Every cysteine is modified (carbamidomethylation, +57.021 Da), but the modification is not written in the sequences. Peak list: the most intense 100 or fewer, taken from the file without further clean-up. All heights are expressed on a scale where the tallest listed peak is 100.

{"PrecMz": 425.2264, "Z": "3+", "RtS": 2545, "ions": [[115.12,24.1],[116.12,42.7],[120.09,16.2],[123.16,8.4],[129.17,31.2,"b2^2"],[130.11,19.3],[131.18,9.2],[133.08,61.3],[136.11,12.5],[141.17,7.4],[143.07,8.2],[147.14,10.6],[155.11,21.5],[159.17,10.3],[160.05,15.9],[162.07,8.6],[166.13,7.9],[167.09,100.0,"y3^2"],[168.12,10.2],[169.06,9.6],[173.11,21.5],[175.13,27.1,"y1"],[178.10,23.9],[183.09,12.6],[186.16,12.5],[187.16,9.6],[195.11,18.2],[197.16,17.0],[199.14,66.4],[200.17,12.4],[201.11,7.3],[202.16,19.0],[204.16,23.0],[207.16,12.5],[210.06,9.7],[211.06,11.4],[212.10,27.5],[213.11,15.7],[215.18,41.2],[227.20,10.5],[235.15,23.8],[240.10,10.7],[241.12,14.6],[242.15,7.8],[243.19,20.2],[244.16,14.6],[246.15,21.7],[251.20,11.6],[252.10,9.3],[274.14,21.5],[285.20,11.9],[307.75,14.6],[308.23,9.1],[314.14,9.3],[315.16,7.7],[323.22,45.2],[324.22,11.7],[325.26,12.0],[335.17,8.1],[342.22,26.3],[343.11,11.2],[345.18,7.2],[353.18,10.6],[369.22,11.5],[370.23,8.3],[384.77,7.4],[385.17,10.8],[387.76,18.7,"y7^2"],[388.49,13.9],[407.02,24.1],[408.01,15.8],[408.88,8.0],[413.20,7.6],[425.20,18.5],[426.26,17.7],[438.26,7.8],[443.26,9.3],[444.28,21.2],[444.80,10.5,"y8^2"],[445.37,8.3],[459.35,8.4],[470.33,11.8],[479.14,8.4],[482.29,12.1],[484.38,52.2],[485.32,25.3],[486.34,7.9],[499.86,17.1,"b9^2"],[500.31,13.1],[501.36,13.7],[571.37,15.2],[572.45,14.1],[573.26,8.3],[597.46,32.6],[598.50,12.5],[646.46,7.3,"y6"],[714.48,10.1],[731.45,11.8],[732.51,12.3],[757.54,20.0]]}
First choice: KQENQANKGTR (likely, 75%); else EANLGTDAGVAVR selected as M+1 (long shot, 5%); else anything else (long shot, 20%)
Different peptides fit this precursor.

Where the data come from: Digestion of the proteins employed trypsin. Acquired with HCD fragmentation. MS2 resolution: low (0.5 m/z tolerance).